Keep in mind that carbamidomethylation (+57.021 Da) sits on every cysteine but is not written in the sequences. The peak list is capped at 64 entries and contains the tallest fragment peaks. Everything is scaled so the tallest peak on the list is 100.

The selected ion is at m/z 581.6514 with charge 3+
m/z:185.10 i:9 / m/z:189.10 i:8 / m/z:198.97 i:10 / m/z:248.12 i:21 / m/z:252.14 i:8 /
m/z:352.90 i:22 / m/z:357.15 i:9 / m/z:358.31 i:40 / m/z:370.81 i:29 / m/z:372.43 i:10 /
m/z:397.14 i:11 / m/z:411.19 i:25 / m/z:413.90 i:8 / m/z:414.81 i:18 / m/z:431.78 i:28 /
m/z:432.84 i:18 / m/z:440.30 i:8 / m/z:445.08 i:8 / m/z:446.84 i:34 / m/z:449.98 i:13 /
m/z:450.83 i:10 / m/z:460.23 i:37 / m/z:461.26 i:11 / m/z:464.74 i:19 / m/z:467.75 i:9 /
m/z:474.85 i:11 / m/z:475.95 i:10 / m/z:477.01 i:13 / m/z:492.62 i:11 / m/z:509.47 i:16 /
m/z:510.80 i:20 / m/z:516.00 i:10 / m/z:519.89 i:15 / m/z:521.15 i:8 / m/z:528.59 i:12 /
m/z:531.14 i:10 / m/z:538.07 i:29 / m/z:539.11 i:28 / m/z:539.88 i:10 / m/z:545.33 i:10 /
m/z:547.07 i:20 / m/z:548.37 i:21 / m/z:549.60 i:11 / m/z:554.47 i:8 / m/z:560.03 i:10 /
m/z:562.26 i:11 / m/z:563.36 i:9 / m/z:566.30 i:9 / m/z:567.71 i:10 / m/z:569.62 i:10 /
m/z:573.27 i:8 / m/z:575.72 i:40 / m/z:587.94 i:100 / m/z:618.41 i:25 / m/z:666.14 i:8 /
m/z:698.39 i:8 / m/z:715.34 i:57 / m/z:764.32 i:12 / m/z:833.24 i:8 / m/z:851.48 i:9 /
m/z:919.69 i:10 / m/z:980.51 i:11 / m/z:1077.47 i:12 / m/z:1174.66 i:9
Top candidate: ESSEK(+8.01)PPEK(+8.01)PAK(+8.01)PER(+10.01)
Reliability: confident, 99%
PTMs: a heavy SILAC label on K5, a heavy SILAC label on K9, a heavy SILAC label on K12 and a heavy SILAC label on R15
Elemental formula: C49[13C]24H121N11[15N]10O26
Calculated mass: 1741.9300 Da
Matched intensity: 42%
Organism: Homo sapiens
Precursor neutral mass: 1741.932 Da
Fragment annotation:
* 185.10 = y1
* 189.10 = a2
* 198.97 = b2-H2O
* 358.31 = y6²⁺
* 411.19 = y3
* 445.08 = b12³⁺
* 446.84 = b8²⁺
* 547.07 = y4
* 575.72 = parent-H2O³⁺
* 587.94 = y10²⁺
* 618.41 = y5
* 666.14 = b6
* 698.39 = y6-NH3
* 715.34 = y6
* 764.32 = y13²⁺
* 851.48 = y7
* 980.51 = y8
* 1077.47 = y9
* 1174.66 = y10

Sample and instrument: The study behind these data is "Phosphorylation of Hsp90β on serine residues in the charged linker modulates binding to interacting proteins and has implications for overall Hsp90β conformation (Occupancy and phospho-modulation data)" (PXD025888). The biological material was derived from Homo sapiens. The mass spectrometer used for acquisition was Orbitrap Fusion. Fragments were measured at unit resolution, so match them within 0.5 m/z.